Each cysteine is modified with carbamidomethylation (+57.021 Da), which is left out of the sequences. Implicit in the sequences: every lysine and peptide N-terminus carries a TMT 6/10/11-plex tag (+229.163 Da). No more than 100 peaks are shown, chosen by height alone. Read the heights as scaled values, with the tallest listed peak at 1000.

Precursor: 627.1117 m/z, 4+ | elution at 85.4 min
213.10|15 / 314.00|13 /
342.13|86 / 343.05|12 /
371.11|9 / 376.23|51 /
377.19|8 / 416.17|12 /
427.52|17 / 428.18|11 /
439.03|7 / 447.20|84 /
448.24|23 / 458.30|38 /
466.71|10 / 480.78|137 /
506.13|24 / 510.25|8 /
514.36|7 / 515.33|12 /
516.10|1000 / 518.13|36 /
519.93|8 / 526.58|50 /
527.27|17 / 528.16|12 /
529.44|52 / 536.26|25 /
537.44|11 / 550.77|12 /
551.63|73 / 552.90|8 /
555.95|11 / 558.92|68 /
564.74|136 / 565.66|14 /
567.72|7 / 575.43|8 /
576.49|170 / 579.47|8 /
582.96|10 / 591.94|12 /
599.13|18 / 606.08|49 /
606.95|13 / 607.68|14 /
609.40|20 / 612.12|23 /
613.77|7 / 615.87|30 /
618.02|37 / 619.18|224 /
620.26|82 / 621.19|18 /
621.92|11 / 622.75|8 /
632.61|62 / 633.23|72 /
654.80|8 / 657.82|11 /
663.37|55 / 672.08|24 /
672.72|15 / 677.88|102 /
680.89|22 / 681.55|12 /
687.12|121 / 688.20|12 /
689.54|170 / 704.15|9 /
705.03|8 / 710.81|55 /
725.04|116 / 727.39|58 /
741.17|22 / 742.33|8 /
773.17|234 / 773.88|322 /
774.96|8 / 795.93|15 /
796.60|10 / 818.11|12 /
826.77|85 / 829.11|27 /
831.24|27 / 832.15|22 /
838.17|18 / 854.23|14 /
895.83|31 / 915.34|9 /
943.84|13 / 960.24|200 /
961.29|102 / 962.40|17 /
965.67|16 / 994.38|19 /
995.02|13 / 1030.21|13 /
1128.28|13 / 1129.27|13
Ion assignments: 376.23 [y1 +K]; 447.20 [y2 +A]; 518.13 [y3 +A]; 458.30 [y6++ +PNW]; 526.58 [y7++ +H]; 576.49 [y8++ +V]; 632.61 [y9++ +I]; 689.54 [y10++ +I]; 725.04 [y11++ +A]; 773.88 [y12++ +P]; 516.10 [y12+++]; 558.92 [y13+++ +E]; 506.13 [b2 +YI]; 619.18 [b3 +L]; 831.24 [b5 +PD]; 960.24 [b6 +E]; 480.78 [b6++]; 564.74 [b8++ +PA]; 677.88 [b10++ +II]; 727.39 [b11++ +V]; 377.19 [y1 13C]; 448.24 [y2 13C]; 620.26 [b3 13C]; 961.29 [b6 13C]
Best candidate: YILPDEPAIIVHPNWAAK 0.99
Modifications: only the fixed ones
Formula: C114[13C]8H187N25[15N]2O29
Calculated monoisotopic mass: 2504.4197 Da
Intensity explained: 64%
Bond coverage: 13 of 17
From protein: Cell division cycle and apoptosis regulator protein 1 (Ccar1, Q8CH18)
Precursor neutral mass: 2504.418 Da

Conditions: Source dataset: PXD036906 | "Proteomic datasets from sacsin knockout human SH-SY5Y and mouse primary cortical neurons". Origin (species): Mus musculus. Proteins were proteolysed with trypsin. Which fragmentation method? CID. Expect fragment mass errors of up to 0.5 m/z.